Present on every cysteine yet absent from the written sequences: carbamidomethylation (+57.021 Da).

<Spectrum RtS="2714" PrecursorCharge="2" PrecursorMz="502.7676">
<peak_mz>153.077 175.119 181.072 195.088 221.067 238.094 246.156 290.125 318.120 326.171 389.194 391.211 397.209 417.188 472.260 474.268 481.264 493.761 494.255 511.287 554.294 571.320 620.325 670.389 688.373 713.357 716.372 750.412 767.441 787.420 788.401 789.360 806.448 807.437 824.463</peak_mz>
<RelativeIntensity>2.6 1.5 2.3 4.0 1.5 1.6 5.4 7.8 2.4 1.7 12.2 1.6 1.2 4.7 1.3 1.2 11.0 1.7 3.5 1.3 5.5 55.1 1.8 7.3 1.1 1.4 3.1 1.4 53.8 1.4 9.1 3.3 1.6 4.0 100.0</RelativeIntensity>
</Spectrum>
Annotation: 153.077 [a1]; 175.119 [y1]; 181.072 [b1]; 238.094 [b2]; 246.156 [y2]; 326.171 [int(PVE)]; 397.209 [int(PVEA)]; 474.268 [y4]; 493.761 [p-H2O^2+]; 494.255 [p-NH3^2+]; 554.294 [y5-NH3]; 571.320 [y5]; 670.389 [y6]; 750.412 [y7-NH3]; 767.441 [y7]; 806.448 [y8-H2O]; 807.437 [y8-NH3]; 824.463 [y8]
Top hit: [Carbamyl]-HGPVPVEAR (90%)
Modifications: carbamylation on the N-terminus
Molecular formula: C43H69N15O13
Calculated monoisotopic mass: 1003.5199 Da
Error: +0.7 ppm
Matched intensity: 78%
Bond coverage: 7 of 8
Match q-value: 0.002
Source protein: Tenascin-X (TNXB, P22105)
Species: Homo sapiens
Precursor neutral mass: 1003.521 Da
Stretches of unproven order: V6-E7

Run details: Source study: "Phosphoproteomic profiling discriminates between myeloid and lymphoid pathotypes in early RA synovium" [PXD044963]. The sample analysed here came from Homo sapiens. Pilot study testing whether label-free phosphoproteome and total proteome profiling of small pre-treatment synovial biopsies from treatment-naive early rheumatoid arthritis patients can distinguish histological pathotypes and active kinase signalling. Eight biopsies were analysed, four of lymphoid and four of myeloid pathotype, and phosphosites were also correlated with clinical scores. Cleavage enzyme: trypsin. Measurements were performed with Q Exactive as the instrument.